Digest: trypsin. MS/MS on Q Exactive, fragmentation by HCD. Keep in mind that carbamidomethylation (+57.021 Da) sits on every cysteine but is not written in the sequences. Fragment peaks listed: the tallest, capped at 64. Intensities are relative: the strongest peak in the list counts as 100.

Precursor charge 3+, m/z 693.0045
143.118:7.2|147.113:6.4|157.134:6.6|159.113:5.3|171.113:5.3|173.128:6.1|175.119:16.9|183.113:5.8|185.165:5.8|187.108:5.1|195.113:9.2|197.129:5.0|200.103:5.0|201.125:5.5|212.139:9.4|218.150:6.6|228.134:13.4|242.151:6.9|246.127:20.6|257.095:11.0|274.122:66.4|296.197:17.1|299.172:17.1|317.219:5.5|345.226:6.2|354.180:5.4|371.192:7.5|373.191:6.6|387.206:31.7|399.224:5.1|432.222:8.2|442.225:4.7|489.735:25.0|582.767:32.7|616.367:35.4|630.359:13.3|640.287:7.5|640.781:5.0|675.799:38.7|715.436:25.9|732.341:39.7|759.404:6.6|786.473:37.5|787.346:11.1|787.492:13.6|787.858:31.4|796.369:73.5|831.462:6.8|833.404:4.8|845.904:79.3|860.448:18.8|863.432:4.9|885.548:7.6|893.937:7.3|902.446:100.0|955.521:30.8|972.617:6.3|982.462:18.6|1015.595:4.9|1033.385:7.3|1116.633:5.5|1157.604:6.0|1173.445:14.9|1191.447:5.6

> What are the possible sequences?
1. LCLVQIADADDRVCCIR, probability 99%

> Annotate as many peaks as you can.
175.119: y1+
228.134: internal VQ
242.151: internal QI
246.127: a2+
274.122: b2+
371.192: internal IADA
373.191: internal CLV
387.206: b3+
432.222: y6++
489.735: y7++
582.767: y9++
675.799: y11++
732.341: y12++
787.858: y13-NH3++
796.369: y13++
845.904: y14++
863.432: y6+
893.937: y15-NH3++
902.446: y15++
982.462: y16++

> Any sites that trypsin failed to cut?
1, C-terminal to R12.

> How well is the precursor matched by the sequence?
The mass error is +0.1 ppm, as the calculated m/z is 693.0044.

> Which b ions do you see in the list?
b2 and b3.